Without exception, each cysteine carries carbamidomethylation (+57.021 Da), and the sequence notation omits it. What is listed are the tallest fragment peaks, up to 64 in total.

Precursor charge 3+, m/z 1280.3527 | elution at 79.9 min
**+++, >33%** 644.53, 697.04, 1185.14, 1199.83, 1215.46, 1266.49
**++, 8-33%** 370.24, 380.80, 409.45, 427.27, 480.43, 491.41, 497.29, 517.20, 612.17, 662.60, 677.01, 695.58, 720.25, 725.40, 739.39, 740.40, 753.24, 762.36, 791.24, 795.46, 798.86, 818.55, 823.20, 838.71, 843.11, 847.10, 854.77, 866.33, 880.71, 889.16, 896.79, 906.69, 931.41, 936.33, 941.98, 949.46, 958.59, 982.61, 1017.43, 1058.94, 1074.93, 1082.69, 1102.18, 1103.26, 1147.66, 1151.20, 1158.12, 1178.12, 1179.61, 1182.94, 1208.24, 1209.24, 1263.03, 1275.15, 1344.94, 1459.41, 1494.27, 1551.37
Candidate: [+43.0058]-LSPGDKVIAGESVDVKPGNAAPIGSMPVGTIVHNVELK [25%]
Observed mass: 3838.036 Da
What each peak is: y6 739.39 | y14^2+ 762.36 | y18^2+ 931.41 | y30^2+ 1494.27 | b8^2+ 427.27 | b10^2+ 491.41 | b35^3+ 1151.20 | b12-H2O 1179.61 | y6^2+ or a4 370.24

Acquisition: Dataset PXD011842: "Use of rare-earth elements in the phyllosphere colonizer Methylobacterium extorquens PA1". Derived from Methylorubrum extorquens PA1. Sample details: strain: PA1; material: bacterial cells. Proteolysis: trypsin. Fragment spectra were generated by HCD and measured on Orbitrap Fusion. Fragment m/z values are accurate only to about 0.5.